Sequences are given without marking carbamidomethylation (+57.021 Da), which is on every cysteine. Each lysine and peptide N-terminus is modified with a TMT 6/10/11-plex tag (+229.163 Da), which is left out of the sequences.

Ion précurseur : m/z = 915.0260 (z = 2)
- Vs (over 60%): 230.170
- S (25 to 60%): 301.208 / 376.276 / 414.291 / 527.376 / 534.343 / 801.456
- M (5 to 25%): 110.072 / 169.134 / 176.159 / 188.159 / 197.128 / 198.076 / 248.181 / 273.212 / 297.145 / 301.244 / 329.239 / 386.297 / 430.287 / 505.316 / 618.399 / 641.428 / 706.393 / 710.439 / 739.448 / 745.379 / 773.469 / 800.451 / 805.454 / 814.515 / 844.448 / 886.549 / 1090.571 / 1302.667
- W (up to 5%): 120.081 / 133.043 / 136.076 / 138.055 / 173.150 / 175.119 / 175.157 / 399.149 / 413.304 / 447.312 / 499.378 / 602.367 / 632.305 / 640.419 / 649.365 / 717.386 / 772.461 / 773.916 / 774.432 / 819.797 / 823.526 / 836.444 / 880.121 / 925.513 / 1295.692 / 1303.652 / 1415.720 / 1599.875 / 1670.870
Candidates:
1) AILPDGEVVGDSAK, firm
Mass error: +1.5 ppm
Cleavages seen: 11 of 13
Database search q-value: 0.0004
Source protein: Alpha-2-macroglobulin (A2M, A0ABI7YCN6)
Protein positions: 533-546
Taxon: Felis catus
Peak labels:
cleaved tag: 230.170
a1: 273.212
b1: 301.208
y1: 376.276
a2: 386.297
int PDGE: 399.149
b2: 414.291
y2-NH3: 430.287
y2: 447.312
a3: 499.378
b3: 527.376
y3: 534.343
y4: 649.365
y5: 706.393
b5: 739.448
y6: 805.454
b7: 925.513
b11: 1295.692
y11: 1302.667

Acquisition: In terms of species, the sample is from Felis catus. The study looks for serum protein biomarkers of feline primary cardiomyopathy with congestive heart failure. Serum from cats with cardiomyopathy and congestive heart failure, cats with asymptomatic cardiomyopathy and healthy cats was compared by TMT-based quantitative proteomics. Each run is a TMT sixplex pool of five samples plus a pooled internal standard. The protease here was trypsin. The instrument in this experiment was Q Exactive.